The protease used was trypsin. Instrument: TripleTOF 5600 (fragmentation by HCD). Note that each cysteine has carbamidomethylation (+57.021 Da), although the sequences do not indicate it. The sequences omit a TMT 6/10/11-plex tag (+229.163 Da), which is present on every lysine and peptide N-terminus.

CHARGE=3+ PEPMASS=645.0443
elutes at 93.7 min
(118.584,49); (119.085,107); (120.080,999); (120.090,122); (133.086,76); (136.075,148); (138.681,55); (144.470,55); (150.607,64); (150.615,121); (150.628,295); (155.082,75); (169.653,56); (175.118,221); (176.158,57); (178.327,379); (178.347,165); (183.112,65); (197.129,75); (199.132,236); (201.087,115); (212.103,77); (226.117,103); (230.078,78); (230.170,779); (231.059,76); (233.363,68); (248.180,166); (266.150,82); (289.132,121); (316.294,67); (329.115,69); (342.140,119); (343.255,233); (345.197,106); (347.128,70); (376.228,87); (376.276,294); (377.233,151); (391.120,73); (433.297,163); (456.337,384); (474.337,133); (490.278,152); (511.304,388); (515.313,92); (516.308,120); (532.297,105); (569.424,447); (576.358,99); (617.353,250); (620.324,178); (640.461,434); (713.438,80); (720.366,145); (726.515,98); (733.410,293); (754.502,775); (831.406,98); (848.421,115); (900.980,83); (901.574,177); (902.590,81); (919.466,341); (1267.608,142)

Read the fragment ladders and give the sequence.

A neutral mass of 1932.111 Da follows from the precursor at m/z 645.0443 with charge 3+.

y ladder from the C-terminus, baseline water + proton = 19.018:
y1 175.118: +156.100 = R
y ion 490.278: +315.160 = an unresolved gap
y ion 720.366: +230.088 = a gap that could be E + T
y ion 848.421: +128.055 = Q
y ion 919.466: +71.045 = A
Subtract the last y ion from the whole peptide (MH+): 1013.65 = an unresolved gap

The b-ion series, read from the N-terminus, with a start of 1.007 (one proton):
b1 343.255: +342.248 = L/I with the terminal +229.16
b2 456.337: +113.082 = L/I
b3 569.424: +113.087 = L/I
b4 640.461: +71.037 = A
b5 754.502: +114.041 = N
b6 901.574: +147.072 = F

b 901.574 plus y 919.466 differs from the neutral mass plus two protons by 113.09 = L/I

These singly charged ions give only part of the sequence: LLLANFLAQ<gap 230.088><gap 315.160>R. Mass does not tell L from I, so L stands for either.

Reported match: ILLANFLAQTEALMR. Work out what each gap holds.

TE weighs 230.090, for the gap of 230.088.
ALM weighs 315.162, for the gap of 315.160.
The peptide's calculated mass is 1932.107 Da.

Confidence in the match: 99%
Interpreted peaks:
120.080: imm. F
175.118: y1
230.170: cleaved tag
289.132: y2-NH3
343.255: b1
456.337: b2
490.278: y4
569.424: b3
640.461: b4
720.366: y6
754.502: b5
831.406: y7-NH3
848.421: y7
901.574: b6
919.466: y8